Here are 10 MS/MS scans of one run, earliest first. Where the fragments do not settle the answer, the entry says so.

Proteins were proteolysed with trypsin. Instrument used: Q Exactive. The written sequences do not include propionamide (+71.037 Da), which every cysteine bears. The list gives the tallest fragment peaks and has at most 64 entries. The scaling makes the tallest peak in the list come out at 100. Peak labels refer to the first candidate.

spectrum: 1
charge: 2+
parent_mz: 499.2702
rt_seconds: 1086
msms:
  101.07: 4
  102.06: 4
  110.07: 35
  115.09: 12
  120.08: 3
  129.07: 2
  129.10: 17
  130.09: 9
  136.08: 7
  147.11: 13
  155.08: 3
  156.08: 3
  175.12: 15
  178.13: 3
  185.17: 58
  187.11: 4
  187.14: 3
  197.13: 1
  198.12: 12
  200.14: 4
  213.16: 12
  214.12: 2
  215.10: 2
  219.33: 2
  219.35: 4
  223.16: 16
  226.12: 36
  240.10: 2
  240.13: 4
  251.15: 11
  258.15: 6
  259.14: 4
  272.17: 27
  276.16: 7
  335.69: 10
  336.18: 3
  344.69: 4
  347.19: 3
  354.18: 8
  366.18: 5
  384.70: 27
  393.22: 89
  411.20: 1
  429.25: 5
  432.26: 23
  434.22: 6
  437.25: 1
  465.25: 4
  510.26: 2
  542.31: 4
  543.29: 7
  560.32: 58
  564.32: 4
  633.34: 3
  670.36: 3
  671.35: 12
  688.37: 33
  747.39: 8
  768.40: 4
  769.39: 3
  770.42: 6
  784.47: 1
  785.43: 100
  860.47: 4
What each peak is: Imm-E at 102.06 | Imm-H at 110.07 | y1+ at 175.12 | a2+ at 223.16 | b2+ at 251.15 | y2-NH3+ at 259.14 | y2+ at 276.16 | y5+ at 747.39 | y6+ at 860.47
Candidates:
1. HIREWTR - weak, 45%
2. something else - weak, 55%

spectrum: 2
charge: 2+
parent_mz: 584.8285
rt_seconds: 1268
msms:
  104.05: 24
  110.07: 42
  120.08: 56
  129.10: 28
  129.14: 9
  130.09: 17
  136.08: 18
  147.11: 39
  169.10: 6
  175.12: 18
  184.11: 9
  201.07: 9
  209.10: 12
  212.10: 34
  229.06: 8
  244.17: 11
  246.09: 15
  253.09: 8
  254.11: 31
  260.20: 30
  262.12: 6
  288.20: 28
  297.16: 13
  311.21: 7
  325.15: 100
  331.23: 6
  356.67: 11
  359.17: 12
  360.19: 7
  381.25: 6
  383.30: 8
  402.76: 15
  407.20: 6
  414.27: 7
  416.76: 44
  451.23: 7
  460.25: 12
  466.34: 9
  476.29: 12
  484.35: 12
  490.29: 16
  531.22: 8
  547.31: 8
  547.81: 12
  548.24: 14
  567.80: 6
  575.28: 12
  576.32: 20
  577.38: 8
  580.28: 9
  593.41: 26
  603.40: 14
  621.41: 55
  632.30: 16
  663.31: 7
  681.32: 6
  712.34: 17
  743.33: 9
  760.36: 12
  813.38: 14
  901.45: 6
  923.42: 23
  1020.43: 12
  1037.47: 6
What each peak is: none
Candidates: no reliable match

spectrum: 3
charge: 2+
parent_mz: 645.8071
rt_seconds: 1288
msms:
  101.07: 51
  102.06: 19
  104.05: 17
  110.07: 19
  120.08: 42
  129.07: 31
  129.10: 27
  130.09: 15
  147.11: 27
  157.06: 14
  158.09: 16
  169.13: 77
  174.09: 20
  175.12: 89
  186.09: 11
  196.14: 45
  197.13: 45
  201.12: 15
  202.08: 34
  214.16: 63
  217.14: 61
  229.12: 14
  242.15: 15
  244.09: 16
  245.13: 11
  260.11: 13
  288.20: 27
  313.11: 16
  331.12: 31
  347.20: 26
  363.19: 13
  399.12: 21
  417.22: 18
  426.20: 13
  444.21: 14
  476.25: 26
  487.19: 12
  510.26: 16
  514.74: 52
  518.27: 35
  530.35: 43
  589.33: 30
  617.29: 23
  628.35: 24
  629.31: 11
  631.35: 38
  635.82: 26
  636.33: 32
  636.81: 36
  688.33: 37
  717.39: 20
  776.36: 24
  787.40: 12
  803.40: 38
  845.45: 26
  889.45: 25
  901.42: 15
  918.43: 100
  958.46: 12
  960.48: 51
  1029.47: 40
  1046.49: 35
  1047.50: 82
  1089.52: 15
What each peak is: Imm-E at 102.06 | Imm-H at 110.07 | Imm-F at 120.08 | y1-H2O+ at 129.10 | y1-NH3+ at 130.09 | y1+ at 147.11 | a2+ at 174.09 | b2+ at 202.08 | b3-H2O+ at 313.11 | b3+ at 331.12 | y3+ at 363.19 | y4+ at 510.26 | y5-H2O+ at 629.31 | y6+ at 776.36 | y7+ at 889.45 | y8+ at 960.48 | y9+ at 1089.52
Candidates:
1. NSEALEHFSEK - strong, 90%
Chemical formula: C55H83N15O21; Intensity explained: 21%; Cleavages seen: 7 of 10; Stretches of unproven order: N1-S2, E6-H7, S9-E10

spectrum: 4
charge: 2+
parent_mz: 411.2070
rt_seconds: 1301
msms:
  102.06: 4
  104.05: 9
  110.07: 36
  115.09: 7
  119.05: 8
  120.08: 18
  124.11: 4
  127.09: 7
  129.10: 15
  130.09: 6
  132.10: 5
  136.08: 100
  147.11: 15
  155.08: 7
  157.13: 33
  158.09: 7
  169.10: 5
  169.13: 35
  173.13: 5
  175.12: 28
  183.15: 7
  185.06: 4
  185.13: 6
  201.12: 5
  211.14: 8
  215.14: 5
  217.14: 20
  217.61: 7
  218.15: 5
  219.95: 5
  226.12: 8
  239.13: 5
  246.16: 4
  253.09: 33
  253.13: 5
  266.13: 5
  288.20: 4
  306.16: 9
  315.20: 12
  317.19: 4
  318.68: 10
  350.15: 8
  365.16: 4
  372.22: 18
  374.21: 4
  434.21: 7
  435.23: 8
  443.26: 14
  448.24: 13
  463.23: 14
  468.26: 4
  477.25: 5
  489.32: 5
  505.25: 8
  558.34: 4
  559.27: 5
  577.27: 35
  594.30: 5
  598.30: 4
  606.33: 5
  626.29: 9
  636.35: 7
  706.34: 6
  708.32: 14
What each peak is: Imm-E at 102.06 | Imm-M at 104.05 | y1-NH3+ at 158.09 | y1+ at 175.12 | a2+ at 217.14 | y2+ at 246.16 | y3+ at 317.19 | y4+ at 448.24 | y5-H2O+ at 559.27 | y5+ at 577.27 | y6+ at 708.32
Candidates:
1. LMEMAAR - very strong, 98%
Chemical formula: C33H60N10O10S2; Intensity explained: 20%; Cleavages seen: 6 of 6; Stretches of unproven order: none

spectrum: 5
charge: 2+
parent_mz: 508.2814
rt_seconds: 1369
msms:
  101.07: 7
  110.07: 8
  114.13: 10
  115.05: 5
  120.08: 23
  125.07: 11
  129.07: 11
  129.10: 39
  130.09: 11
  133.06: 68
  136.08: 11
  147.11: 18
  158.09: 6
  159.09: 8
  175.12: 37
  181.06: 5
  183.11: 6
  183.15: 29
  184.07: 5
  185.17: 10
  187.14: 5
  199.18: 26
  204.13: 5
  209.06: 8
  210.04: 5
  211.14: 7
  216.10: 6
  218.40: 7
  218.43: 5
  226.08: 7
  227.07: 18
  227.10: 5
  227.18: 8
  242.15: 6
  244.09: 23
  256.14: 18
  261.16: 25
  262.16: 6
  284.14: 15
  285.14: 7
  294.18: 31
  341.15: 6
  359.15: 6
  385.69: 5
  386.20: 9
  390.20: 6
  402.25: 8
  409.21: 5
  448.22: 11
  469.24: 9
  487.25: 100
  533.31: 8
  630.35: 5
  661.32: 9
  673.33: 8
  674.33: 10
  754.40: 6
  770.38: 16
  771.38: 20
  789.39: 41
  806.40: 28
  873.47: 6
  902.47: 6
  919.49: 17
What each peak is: y1-NH3+ at 158.09 | y1+ at 175.12 | a2+ at 199.18 | b2+ at 227.18 | y4+ at 448.22 | y6+ at 661.32 | y8-H2O+ at 771.38 | y8+ at 789.39 | y9+ at 902.47
Candidates:
1. LLGANVSADR - strong, 85%
2. something else - very weak, 15%
Chemical formula: C42H74N14O15; Intensity explained: 18%; Cleavages seen: 5 of 9; Stretches of unproven order: G3-A4, N5-V6, S7-D9

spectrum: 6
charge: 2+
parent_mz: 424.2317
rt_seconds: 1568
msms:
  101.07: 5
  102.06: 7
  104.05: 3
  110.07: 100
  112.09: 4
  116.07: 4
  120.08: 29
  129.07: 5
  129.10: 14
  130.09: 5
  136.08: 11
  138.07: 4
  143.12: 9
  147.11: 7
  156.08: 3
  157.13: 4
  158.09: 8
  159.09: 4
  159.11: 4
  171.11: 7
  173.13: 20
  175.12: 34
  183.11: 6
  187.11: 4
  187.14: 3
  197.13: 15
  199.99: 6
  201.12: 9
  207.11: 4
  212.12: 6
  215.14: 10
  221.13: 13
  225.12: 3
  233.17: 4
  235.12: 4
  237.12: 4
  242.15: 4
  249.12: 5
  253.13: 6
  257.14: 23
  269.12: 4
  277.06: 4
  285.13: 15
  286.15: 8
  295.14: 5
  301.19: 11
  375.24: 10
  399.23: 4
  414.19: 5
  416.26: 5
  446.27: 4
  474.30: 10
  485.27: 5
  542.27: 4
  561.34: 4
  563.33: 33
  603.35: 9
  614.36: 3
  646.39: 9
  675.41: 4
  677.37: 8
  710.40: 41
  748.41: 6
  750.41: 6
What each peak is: none
Candidates: unknown

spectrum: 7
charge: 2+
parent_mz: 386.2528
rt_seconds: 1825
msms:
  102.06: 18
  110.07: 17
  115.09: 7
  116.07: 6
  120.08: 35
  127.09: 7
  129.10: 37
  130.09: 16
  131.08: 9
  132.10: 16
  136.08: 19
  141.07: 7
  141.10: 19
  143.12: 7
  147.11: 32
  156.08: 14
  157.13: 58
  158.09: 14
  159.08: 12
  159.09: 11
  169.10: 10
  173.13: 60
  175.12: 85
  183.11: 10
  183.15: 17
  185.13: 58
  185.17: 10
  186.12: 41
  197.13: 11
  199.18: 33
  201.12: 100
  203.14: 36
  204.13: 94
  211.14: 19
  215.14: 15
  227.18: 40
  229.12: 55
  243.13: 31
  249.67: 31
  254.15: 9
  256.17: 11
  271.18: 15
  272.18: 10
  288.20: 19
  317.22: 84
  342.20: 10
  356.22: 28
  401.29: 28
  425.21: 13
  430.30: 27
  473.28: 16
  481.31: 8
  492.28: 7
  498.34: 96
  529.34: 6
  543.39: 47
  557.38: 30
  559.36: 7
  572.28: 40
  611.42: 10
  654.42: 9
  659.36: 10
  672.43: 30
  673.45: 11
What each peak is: Imm-E at 102.06 | y1-H2O+ at 129.10 | y1-NH3+ at 130.09 | y1+ at 147.11 | y2-H2O+ at 186.12 | a2+ at 201.12 | y2+ at 204.13 | b2+ at 229.12 | y3+ at 317.22 | b3+ at 342.20 | int. ELL at 356.22 | y4+ at 430.30 | y5+ at 543.39 | y6-H2O+ at 654.42 | y6+ at 672.43
Candidates:
1. VELLIGK - very weak, 25%
2. VELILGK - very weak, 25%
3. VELLLGK - very weak, 25%
4. VEIILGK - very weak, 25%
Leucine and isoleucine cannot be told apart here.

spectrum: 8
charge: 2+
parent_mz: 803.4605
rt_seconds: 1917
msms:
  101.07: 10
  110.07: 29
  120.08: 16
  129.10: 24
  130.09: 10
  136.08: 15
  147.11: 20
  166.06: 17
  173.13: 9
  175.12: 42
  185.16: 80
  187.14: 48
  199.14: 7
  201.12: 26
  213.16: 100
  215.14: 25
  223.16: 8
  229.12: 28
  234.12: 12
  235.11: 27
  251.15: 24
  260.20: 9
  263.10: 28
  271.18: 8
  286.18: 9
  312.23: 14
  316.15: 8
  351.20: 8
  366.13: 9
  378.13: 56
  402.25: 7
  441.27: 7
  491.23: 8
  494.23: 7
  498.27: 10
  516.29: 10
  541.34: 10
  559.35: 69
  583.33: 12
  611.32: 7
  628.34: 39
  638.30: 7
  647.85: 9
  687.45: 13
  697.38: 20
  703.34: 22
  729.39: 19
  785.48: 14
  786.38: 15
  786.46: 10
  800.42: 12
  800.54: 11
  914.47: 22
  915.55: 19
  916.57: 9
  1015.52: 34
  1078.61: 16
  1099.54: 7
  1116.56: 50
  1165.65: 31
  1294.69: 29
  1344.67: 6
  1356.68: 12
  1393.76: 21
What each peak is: none
Candidates: unassigned
Some peaks fit a peptide that may have been co-isolated: DFDITTNATPEQVR [z=2] - y1+ at 175.12 | b2+ at 263.10 | b3+ at 378.13 | y3+ at 402.25 | y5+ at 628.34 | y6+ at 729.39 | y8+ at 914.47 | y9+ at 1015.52 | y10+ at 1116.56 | y12+ at 1344.67

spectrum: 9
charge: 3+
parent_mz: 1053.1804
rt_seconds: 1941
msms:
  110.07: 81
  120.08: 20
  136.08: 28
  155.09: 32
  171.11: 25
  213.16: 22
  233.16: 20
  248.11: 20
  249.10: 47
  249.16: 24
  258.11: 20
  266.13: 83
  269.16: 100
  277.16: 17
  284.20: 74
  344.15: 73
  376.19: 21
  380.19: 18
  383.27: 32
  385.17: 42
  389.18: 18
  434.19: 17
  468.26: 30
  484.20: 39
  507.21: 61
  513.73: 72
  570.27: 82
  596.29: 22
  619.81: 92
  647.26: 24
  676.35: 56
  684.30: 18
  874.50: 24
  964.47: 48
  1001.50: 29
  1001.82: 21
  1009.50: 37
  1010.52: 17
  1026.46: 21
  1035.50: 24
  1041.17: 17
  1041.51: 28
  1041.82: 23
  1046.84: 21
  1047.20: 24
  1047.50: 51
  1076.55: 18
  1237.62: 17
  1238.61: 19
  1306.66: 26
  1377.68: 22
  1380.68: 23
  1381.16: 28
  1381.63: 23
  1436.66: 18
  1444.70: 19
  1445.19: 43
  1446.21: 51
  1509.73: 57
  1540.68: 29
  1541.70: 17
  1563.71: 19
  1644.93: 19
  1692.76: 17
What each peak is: none
Candidates: none found

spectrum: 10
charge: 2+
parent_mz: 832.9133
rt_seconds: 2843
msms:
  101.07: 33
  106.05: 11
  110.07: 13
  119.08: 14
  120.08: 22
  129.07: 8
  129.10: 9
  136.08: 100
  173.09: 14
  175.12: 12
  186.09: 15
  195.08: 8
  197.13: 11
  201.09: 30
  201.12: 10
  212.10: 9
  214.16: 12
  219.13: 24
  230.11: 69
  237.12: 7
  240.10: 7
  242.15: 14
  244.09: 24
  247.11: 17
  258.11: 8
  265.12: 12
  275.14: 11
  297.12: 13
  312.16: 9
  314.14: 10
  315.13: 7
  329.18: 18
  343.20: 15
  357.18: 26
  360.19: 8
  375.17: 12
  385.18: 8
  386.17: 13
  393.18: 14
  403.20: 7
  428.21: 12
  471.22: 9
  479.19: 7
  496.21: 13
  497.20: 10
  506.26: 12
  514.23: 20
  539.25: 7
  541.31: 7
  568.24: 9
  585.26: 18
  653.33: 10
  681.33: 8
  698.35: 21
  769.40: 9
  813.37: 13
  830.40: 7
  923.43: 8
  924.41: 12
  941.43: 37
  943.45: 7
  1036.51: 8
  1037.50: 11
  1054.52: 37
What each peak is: none
Candidates: no peptide assigned